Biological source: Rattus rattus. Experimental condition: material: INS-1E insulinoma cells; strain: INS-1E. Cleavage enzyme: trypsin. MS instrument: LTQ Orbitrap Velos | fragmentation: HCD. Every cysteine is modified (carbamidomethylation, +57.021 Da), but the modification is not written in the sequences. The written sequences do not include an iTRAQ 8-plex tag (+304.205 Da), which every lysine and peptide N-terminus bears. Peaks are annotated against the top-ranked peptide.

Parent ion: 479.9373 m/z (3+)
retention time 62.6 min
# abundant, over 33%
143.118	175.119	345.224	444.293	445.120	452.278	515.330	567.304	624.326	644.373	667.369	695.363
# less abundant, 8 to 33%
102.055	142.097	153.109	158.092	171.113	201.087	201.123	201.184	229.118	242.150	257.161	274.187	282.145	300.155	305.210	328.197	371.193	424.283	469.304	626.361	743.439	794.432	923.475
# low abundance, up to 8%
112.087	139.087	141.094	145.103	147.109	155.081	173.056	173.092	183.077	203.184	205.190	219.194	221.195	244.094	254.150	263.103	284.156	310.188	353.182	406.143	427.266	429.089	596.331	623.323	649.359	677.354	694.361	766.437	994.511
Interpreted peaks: 102.055 is E immonium; 112.087 is R-NH3 immonium; 143.118 is AV-CO internal; 158.092 is y1-NH3; 171.113 is AV internal; 173.056 is DG internal; 173.092 is EA-CO internal; 175.119 is y1; 183.077 is EA-H2O internal; 201.087 is EA internal; 201.123 is VE-CO internal; 229.118 is VE internal; 242.150 is AVA internal; 244.094 is DGA internal; 257.161 is y2-NH3; 274.187 is y2; 282.145 is AVE-H2O internal; 300.155 is AVE internal; 305.210 is whole tag; 328.197 is y3-NH3; 345.224 is y3; 371.193 is AVEA internal; 424.283 is a1; 427.266 is y4-NH3; 444.293 is y4; 452.278 is b1; 515.330 is y5; 567.304 is b2; 596.331 is a3; 624.326 is b3; 626.361 is y6-H2O; 644.373 is y6; 667.369 is a4; 677.354 is b4-H2O; 695.363 is b4; 743.439 is y7; 766.437 is a5; 794.432 is b5; 923.475 is b6; 994.511 is b7
Best candidate: FDGAVEAVAVR (prob. 0.99)
Calculated mass: 1436.7930 Da
Precursor mass error: -2.1 ppm
Backbone bonds with an ion: 10 of 10
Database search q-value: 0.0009
Protein match: alpha-1,2-Mannosidase (Man1a2, D3ZR49)
Position in protein: 512-522
Precursor neutral mass: 1436.790 Da
Residues whose order the peaks leave open: none